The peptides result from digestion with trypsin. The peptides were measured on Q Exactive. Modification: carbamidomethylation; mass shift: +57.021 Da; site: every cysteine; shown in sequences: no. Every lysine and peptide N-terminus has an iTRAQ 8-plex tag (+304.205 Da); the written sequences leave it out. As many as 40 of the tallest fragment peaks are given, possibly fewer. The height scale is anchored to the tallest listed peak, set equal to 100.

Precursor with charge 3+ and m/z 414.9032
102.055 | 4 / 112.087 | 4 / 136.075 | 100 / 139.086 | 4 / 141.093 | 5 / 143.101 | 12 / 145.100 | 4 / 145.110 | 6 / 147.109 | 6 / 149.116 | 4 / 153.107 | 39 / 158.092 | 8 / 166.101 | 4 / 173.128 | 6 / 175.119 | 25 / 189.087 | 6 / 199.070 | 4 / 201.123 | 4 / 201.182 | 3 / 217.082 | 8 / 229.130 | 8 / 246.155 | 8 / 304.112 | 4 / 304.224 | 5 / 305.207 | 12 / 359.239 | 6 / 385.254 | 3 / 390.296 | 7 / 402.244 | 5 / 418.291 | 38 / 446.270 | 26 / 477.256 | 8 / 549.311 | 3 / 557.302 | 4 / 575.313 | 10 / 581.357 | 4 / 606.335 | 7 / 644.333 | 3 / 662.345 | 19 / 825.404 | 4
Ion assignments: 175.119 -> y1 +R | 246.155 -> y2 +A | 359.239 -> y3 +L | 446.270 -> y4 +S | 575.313 -> y5 +E | 662.345 -> y6 +S | 825.404 -> y7 +Y | 418.291 -> b1 +L | 581.357 -> b2 +Y | 158.092 -> y1-NH3 | 229.130 -> y2-NH3 | 557.302 -> y5-H2O | 644.333 -> y6-H2O | 390.296 -> a1 | 173.128 -> int(SL-CO) | 189.087 -> int(SE-CO) | 199.070 -> int(SE-H2O) | 201.123 -> int(SL) | 217.082 -> int(SE) | 304.112 -> int(SES) | 102.055 -> imm E | 112.087 -> imm R-NH3 | 136.075 -> imm Y
Best match: LYSESLAR
Assignment confidence: 99%
Modifications: only the fixed ones
Calculated monoisotopic mass: 1241.6923 Da
Bond coverage: 7 of 7
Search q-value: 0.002
Residues the ladder does not order: none